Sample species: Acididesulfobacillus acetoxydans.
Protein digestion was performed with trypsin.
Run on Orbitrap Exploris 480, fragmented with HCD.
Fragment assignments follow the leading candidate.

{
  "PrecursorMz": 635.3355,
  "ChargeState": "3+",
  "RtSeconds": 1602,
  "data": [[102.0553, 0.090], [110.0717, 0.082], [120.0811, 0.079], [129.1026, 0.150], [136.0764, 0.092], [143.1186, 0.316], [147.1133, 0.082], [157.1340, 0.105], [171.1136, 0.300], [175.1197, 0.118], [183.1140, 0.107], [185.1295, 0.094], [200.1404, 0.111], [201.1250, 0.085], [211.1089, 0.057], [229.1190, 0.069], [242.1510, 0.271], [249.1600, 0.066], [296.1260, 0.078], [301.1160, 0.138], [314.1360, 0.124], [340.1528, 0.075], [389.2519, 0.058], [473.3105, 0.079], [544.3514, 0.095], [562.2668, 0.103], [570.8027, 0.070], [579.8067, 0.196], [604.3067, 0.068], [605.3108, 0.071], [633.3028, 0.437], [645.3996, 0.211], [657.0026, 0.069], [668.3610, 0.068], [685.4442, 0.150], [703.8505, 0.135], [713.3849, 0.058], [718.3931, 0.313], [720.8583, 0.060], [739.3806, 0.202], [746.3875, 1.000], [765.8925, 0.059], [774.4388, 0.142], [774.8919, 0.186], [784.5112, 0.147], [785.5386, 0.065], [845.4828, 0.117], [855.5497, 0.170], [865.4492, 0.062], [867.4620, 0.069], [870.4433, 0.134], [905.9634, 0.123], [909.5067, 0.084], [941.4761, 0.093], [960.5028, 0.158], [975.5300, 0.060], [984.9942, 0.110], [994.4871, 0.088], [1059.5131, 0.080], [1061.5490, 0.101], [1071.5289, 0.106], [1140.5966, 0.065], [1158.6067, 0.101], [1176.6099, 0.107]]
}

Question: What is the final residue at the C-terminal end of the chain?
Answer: K (lysine).

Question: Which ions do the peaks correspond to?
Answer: 147.1133: y1 +K, 473.3105: y5, 544.3514: y6 +A, 645.3996: y7 +T, 774.4388: y8 +E, 845.4828: y9 +A, 960.5028: y10 +D, 1061.5490: y11 +T, 1158.6067: y12 +P, 579.8067: y12(2+), 562.2668: b4, 633.3028: b5 +A, 746.3875: b6 +L, 1059.5131: b9 +PTD, 129.1026: y1-H2O, 1140.5966: y12-H2O, 570.8027: y12-H2O(2+), 865.4492: y17-H2O(2+), 870.4433: b17-H2O(2+), 605.3108: a5, 718.3931: a6, 296.1260: internal PTD-H2O, 314.1360: internal PTD, 102.0553: immonium E, 120.0811: immonium F

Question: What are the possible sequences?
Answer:
* RFEEALPTDAETAAAALK: 99%

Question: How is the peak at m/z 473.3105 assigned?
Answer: At m/z 473.3105: y5, corresponding to the last 5 residues (AAALK), charge 1+.

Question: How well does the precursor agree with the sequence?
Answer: Expected m/z 635.3302; deviation +8.4 ppm.